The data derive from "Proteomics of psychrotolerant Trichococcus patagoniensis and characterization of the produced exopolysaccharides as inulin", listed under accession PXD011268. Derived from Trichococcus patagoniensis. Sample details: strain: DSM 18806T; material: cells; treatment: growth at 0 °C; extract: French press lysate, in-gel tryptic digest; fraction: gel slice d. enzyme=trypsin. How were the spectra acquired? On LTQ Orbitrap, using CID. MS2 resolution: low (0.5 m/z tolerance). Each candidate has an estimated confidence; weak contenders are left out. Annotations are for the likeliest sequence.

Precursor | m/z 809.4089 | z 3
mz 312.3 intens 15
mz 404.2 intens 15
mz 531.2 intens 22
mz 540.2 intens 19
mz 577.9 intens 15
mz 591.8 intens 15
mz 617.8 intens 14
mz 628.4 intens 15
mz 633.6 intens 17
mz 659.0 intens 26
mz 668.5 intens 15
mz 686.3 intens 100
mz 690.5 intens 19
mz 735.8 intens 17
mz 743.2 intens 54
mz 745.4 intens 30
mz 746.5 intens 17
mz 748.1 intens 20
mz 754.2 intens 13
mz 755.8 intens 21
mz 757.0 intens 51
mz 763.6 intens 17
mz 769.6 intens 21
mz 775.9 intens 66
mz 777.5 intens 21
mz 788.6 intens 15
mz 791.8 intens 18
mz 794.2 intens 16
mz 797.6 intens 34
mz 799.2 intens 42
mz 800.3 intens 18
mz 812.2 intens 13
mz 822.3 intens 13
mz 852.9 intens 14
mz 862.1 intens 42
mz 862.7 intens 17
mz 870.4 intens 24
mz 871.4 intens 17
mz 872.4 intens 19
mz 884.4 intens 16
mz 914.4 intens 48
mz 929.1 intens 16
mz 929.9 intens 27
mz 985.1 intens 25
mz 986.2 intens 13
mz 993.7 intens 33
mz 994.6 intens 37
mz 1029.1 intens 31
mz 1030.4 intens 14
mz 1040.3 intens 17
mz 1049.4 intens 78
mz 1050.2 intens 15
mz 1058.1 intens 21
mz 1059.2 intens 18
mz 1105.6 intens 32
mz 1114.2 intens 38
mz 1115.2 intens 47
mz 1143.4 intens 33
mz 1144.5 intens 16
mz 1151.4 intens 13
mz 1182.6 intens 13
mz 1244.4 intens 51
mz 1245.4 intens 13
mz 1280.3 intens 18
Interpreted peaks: 591.8 b10^2; 686.3 y6; 757.0 b13^2; 775.9 y20^3; 794.2 b7-18; 799.2 y7; 800.3 y7+i; 812.2 b7; 872.4 y15^2; 914.4 y8; 993.7 y17^2; 1029.1 y9; 1040.3 b18^2; 1058.1 y18^2; 1114.2 y19^2; 1143.4 y10; 1144.5 y10+i; 1182.6 b10; 1244.4 y11; 1245.4 y11+i
Top hit: TPIQENEKLETNDDLPLEEAK
Match confidence: 0.99
Molecular formula: C103H168N26O41 | Monoisotopic mass: 2425.1860 Da | Share of listed intensity explained: 40% | Backbone bonds with an ion: 13 of 20 | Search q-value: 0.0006 | Source protein: Adenylate cyclase (C8U37_10177, A0A2T5IQZ0) | Position in protein: 69-89 | Species: Trichococcus patagoniensis | Stretches of unproven order: E5-N6, K8-E10, P16-E18, E19-K21